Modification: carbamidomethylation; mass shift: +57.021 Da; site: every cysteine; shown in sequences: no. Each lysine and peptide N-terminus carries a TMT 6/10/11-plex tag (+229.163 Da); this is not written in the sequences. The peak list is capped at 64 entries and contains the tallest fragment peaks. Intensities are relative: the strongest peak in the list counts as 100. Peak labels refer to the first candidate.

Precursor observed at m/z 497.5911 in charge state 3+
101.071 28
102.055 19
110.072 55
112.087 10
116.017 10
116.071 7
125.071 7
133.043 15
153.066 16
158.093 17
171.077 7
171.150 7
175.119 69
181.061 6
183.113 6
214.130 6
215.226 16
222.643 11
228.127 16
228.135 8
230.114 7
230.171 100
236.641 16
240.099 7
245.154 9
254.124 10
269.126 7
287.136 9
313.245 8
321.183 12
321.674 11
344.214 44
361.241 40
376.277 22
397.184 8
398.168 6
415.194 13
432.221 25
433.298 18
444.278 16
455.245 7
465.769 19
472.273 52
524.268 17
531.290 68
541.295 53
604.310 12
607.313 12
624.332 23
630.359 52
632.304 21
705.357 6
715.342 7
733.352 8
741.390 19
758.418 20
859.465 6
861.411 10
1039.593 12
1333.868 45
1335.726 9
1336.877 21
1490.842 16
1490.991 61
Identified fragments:
y1 175.119
y3 432.221
y4 531.290
y5 630.359
y6 758.418
y7 859.465
b1 344.214
b2 472.273
b3 632.304
b4 733.352
b5 861.411
y1-NH3 158.093
y2-NH3 287.136
y3-NH3 415.194
y6-NH3 741.390
b2-NH3 455.245
b4-H2O 715.342
a2 444.278
a3 604.310
a4 705.357
Imm-Q 101.071
Imm-E 102.055
Imm-R-NH3 112.087
Imm-C(cam) 133.043
cleaved tag 230.171
Likeliest peptide: NQCTQVVQER
Estimated confidence: 0.99
Mods: only the fixed ones; Molecular formula: C57[13C]4H104N19[15N]O21S; Monoisotopic mass: 1489.7510 Da; Mass error: +0.3 ppm; Share of listed intensity explained: 50%; Species: Homo sapiens; Precursor neutral mass: 1489.751 Da

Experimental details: The biological material was derived from Homo sapiens. Conditions of this sample: strain: iPSC line with NKX2-1 GFP and SFTPC tdTomato reporters; material: iPSC-derived alveolar epithelial type 2 cells; genotype: doxycycline-inducible KRAS G12D in AAVS1; extract: whole proteome; tmt mix: doxycycline vs vehicle. Proteolysis was carried out with trypsin. For these measurements the instrument was Q Exactive HF-X. Processing: isotope clusters collapsed and converted to charge 1; other peaks left as measured.